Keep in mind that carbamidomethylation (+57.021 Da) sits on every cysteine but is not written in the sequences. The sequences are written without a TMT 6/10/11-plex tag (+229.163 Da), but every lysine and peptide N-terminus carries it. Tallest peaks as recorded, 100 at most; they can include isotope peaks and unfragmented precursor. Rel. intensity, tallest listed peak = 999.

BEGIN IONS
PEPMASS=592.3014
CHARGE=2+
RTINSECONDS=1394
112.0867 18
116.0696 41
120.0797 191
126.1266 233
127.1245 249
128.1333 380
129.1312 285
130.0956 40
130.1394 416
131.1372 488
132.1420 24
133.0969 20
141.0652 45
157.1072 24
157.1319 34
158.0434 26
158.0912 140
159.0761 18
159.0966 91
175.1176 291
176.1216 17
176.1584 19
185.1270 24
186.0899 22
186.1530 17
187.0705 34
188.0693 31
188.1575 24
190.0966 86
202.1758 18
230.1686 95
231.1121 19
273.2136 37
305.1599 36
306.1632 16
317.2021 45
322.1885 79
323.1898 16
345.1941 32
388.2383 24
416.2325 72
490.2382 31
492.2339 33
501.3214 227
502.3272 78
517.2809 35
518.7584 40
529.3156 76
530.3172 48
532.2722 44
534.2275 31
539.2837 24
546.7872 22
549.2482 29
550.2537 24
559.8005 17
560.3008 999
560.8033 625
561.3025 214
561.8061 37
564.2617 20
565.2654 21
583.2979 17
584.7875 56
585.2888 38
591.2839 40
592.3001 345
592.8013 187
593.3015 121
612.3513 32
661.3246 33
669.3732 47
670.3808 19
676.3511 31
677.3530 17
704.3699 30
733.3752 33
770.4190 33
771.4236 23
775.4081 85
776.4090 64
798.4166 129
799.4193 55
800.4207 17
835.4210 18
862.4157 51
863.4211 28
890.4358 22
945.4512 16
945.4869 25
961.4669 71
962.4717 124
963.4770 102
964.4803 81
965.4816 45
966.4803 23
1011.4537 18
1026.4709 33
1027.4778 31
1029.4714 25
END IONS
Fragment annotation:
y1 +R: 175.12
y2 +F: 322.19
b1 +D: 345.19
b2 +A: 416.23
b3 +I: 529.32
b4 +M[+15.9949]: 676.35
b5 +G: 733.38
b6 +E: 862.42
y1-H2O: 157.11
y1-NH3: 158.09
y2-NH3: 305.16
y4-H2O: 490.24
y5-CH4SO: 591.28
y6-CH4SO: 704.37
y7-CH4SO: 775.41
b4-CH4SO: 612.35
b5-CH4SO: 669.37
b6-CH4SO: 798.42
b7-CH4SO: 945.49
a1: 317.20
a2: 388.24
a3: 501.32
parent-CH4SO(2+): 560.30
parent-H2O(2+): 583.30
parent(2+): 592.30
imm. R-NH3: 112.09
imm. F: 120.08
intact tag: 230.17
reporter: 126.13
reporter: 127.12
reporter: 128.13
reporter: 129.13
reporter: 130.14
reporter: 131.14
reporter 13C: 132.14
y1 13C: 176.12
y2-NH3 13C: 306.16
y2 13C: 323.19
a3 13C: 502.33
b3 13C: 530.32
parent-CH4SO(2+) 13C: 560.80
parent-CH4SO(2+) 13C2: 561.30
parent-CH4SO(2+) 13C3: 561.81
parent(2+) 13C: 592.80
parent(2+) 13C2: 593.30
b5-CH4SO 13C: 670.38
b4 13C: 677.35
y7-CH4SO 13C: 776.41
b6-CH4SO 13C: 799.42
b6-CH4SO 13C2: 800.42
b6 13C: 863.42
Assignment: DAIM[+15.9949]GEFR - near certain, 99%
Formula: C48[13C]4H83N12[15N]O16S
Monoisotopic mass: 1182.5906 Da
Precursor error: -2.0 ppm
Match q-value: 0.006
Source protein: RNA helicase (HaLaN_00088, A0A699Y5U8)
Protein positions: 306-313
Observed mass: 1182.588 Da
Stretches of unproven order: none

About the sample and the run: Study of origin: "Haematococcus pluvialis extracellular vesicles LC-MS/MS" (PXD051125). The sample: organism: Haematococcus pluvialis; material: extracellular vesicles from culture medium; treatment: high light (350 µmol/m2/s) and sodium acetate (45 mM) stress; extract: exosome protein extraction kit, tryptic peptides; method: TMT labelling, HPLC fractionation, LC-MS/MS. Proteins were subjected to digestion with trypsin.